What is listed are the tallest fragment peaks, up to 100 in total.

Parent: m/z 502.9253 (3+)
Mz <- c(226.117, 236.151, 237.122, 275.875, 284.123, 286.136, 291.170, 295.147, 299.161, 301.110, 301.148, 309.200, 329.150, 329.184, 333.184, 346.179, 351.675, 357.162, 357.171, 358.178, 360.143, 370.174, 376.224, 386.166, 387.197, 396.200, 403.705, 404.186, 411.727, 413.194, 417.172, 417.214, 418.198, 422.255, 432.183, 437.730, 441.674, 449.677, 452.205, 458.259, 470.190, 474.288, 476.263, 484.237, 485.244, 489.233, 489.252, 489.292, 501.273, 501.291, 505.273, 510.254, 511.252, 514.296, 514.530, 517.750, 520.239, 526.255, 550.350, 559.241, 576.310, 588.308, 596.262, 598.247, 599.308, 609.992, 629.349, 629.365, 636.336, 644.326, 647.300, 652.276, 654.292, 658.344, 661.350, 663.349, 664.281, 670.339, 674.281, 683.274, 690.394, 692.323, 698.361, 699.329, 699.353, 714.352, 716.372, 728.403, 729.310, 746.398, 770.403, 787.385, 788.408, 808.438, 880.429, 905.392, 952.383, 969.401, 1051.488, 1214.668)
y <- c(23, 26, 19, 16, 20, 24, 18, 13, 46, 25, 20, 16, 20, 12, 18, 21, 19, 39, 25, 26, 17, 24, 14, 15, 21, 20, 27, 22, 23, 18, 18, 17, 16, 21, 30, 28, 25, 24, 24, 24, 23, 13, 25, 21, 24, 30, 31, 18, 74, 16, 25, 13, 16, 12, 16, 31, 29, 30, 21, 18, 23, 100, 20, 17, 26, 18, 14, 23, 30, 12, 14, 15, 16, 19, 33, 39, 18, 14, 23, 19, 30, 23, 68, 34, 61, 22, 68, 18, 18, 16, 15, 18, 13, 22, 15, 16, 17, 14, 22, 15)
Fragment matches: b3 (286.136); b4 (357.171); y3 (418.198); y4 (489.233); y9-NH3^2 (517.750); y9^2 (526.255); y5 (588.308); y6-NH3 (699.329); y7 (787.385); y9 (1051.488)
Putative peptide: ADVAVYTAQVAQDR (prob. 99%)
Modified residues: none
Formula: C64H103N19O23
Mass error: +4.4 ppm
Matched intensity: 14%
Bond coverage: 7 of 13
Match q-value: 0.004
Organism: Caulobacter vibrioides
Precursor neutral mass: 1505.754 Da
Residues whose order the peaks leave open: A1-V3, Y6-T7, A8-Q9, Q12-R14

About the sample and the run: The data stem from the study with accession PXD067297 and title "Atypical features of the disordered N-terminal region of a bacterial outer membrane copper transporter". Sampled organism(s): Caulobacter vibrioides NA1000. Experimental condition: strain: NA1000; medium: PYE. Proteolytic enzyme: trypsin. Spectrometer: timsTOF Pro.